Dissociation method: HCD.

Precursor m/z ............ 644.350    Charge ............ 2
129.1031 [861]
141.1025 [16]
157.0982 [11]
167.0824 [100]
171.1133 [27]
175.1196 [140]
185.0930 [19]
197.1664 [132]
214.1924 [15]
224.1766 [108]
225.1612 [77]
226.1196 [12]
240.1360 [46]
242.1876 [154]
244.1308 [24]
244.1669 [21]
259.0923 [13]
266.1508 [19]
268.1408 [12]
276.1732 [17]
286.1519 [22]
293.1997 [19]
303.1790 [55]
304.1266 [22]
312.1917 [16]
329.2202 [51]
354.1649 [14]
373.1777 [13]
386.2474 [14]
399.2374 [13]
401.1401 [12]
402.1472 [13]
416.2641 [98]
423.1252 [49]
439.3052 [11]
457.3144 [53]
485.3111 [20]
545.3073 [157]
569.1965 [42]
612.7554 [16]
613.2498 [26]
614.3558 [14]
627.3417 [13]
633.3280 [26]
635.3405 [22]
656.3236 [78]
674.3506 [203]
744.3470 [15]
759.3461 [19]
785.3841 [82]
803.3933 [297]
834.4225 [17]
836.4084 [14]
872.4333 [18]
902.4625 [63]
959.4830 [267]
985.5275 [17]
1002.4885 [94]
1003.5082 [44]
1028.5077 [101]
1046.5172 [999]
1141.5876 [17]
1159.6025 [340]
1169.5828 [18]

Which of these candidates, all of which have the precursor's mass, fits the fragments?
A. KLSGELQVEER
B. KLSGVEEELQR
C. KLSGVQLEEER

Select B (KLSGVEEELQR). Matched b and y ions per candidate: 8 for A, 16 for B and 10 for C.

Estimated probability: 99%
Identified fragments:
129.1031 → internal GV-CO
157.0982 → internal GV
175.1196 → y1
214.1924 → a2
224.1766 → b2-H2O
225.1612 → b2-NH3
226.1196 → internal SGV-H2O
242.1876 → b2
244.1308 → internal SGV
259.0923 → internal EE
286.1519 → y2-NH3
303.1790 → y2
312.1917 → b3-NH3
329.2202 → b3
399.2374 → y3-NH3
416.2641 → y3
457.3144 → a5
485.3111 → b5
545.3073 → y4
614.3558 → b6
635.3405 → precursor-H2O²⁺
674.3506 → y5
785.3841 → y6-H2O
803.3933 → y6
872.4333 → b8
902.4625 → y7
959.4830 → y8
985.5275 → b9
1028.5077 → y9-H2O
1046.5172 → y9
1141.5876 → y10-H2O
1159.6025 → y10